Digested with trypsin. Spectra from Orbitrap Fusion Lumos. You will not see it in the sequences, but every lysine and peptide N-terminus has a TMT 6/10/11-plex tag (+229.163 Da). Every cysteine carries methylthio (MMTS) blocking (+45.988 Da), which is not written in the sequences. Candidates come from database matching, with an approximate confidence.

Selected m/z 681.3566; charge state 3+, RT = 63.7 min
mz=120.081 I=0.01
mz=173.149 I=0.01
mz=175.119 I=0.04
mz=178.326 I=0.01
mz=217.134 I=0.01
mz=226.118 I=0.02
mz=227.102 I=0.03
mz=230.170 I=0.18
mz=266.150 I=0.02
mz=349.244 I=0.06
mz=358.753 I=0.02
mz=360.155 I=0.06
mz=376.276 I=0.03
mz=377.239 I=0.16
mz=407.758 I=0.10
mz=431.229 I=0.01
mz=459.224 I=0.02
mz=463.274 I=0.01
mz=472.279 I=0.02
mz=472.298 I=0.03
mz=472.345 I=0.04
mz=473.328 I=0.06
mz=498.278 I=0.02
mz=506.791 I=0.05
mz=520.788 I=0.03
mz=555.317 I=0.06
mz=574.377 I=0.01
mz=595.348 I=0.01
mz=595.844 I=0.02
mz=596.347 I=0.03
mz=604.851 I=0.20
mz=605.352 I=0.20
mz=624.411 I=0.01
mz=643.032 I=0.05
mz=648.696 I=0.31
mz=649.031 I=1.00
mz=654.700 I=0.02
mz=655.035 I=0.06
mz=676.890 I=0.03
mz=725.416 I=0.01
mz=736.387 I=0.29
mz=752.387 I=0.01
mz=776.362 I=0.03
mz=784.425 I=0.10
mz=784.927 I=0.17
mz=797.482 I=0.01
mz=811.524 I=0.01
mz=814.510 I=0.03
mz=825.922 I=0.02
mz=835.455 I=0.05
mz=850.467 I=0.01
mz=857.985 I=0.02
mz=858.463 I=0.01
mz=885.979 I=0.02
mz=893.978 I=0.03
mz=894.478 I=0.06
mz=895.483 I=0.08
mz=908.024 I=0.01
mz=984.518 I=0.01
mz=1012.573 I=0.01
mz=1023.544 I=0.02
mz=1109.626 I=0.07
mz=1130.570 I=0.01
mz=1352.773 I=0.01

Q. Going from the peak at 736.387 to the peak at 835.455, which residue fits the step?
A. Measured gap 99.068 versus residue mass 99.068: a match to valine (V).

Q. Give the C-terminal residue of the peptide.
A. Arginine, i.e. R.

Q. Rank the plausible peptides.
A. FPFDVPS(ph)EPKNAR [99%]

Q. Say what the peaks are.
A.
mz,ion
120.081,immonium F
175.119,y1
230.170,whole tag
349.244,a1
360.155,int PFD
377.239,b1
407.758,y5++
459.224,int PFDV
463.274,y6-H2O++
472.279,y6++
506.791,y7-H3PO4++
555.317,y8-H3PO4++
604.851,y9-H3PO4++
605.352,y9-H3PO4++ isotope
648.696,precursor-H3PO4+++
736.387,b4
784.425,y12-H3PO4++
784.927,y12-H3PO4++ isotope
797.482,y5-NH3
814.510,y5
835.455,b5
1012.573,y7-H3PO4
1109.626,y8-H3PO4
1130.570,b8-H3PO4

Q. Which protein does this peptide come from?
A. Titin (Ttn, A2ASS6), residues 20876 to 20888.

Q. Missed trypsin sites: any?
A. 1 skipped, after K10.

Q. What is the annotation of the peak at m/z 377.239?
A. At m/z 377.239 the ion is b1, which denotes the first residue (F), charge 1+.

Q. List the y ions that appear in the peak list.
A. y1, y5 and y6.